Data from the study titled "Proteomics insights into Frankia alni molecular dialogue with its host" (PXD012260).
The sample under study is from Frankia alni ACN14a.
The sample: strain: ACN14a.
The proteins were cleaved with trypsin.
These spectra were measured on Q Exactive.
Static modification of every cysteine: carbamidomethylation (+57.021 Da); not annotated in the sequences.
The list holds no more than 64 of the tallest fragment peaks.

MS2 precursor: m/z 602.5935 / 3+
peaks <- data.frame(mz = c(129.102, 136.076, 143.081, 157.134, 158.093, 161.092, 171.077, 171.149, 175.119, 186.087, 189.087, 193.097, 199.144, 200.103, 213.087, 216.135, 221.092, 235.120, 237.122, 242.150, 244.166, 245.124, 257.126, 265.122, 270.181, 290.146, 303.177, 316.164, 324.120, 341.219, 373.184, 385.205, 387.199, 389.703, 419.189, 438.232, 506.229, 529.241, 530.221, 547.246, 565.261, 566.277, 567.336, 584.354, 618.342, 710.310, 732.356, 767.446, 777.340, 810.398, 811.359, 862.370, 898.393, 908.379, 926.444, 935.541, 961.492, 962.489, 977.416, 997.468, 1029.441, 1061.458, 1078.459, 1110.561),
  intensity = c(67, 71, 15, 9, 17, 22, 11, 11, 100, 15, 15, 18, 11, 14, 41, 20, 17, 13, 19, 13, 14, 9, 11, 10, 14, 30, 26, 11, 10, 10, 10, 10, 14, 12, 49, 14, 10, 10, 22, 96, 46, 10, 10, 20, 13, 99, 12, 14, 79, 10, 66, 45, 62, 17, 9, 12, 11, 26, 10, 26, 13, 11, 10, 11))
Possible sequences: {"SKGYEPDMSTYQEDR": "firm"}
PTMs: none; Monoisotopic mass: 1804.7574 Da; Precursor error: +0.7 ppm; Matched intensity: 61%; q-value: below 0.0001; Neutral mass: 1804.759 Da; Order not fixed by the main ion series: S1-K2, G3-E5, P6-D7
Explained peaks: 175.119: y1+ +R, 290.146: y2+ +D, 419.189: y3+ +E, 547.246: y4+ +Q, 710.310: y5+ +Y, 811.359: y6+ +T, 898.393: y7+ +S, 1029.441: y8+ +M, 216.135: b2+ +SK, 565.261: b5+ +GYE, 777.340: b7+ +PD, 908.379: b8+ +M, 158.093: y1-NH3+, 529.241: y4-H2O+, 530.221: y4-NH3+, 265.122: y4-H2O++, 1078.459: b10-H2O+, 161.092: ST-CO internal, 171.077: ST-H2O internal, 189.087: ST internal, 193.097: GY-CO internal, 213.087: PD internal, 221.092: GY internal, 136.076: Y immonium